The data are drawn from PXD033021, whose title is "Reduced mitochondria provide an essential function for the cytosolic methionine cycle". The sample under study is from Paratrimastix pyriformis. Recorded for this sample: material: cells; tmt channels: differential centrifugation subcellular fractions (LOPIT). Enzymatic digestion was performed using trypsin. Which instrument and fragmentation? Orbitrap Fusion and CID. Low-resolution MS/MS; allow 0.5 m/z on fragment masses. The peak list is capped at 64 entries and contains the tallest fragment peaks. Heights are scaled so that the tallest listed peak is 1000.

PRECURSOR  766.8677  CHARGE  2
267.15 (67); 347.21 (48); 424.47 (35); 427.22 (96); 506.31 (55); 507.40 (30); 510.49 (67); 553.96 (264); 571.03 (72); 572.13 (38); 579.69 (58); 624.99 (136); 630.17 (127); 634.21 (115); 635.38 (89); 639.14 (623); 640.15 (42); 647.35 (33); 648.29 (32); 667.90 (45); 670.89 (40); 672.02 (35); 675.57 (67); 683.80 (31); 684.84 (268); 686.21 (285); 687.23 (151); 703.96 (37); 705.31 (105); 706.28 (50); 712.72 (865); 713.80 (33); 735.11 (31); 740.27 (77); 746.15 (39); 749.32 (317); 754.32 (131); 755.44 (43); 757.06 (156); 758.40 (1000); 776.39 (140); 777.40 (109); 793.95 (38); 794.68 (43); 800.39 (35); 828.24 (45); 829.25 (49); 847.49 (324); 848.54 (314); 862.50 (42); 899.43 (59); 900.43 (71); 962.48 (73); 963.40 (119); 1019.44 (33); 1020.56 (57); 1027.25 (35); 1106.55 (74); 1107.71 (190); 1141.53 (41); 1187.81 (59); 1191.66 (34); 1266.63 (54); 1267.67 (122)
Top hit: [+229.1629]-YLQAAADGSC[+57.0215]TF
Probability correct: 0.99
Formula: C64[13C]4H102N15[15N]O22S | Calculated monoisotopic mass: 1531.7180 Da | Precursor mass error: +1.9 ppm | Backbone bonds with an ion: 9 of 11 | Protein match: Fascin-like domain-containing protein (PAPYR_8497, A0ABQ8UF56) | Position in protein: 282-293 | Organism: Paratrimastix pyriformis | Observed mass: 1531.721 Da | Order not shown by the fragments: Y1-L2, T11-F12
Annotation:
267.15  y2
427.22  y3
506.31  b2
571.03  y5
634.21  b3
686.21  y6
687.23  y6 isotope
705.31  b4
706.28  b4 isotope
757.06  y7
776.39  b5
828.24  y8
847.49  b6
899.43  y9
962.48  b7
1019.44  b8
1027.25  y10
1106.55  b9
1266.63  b10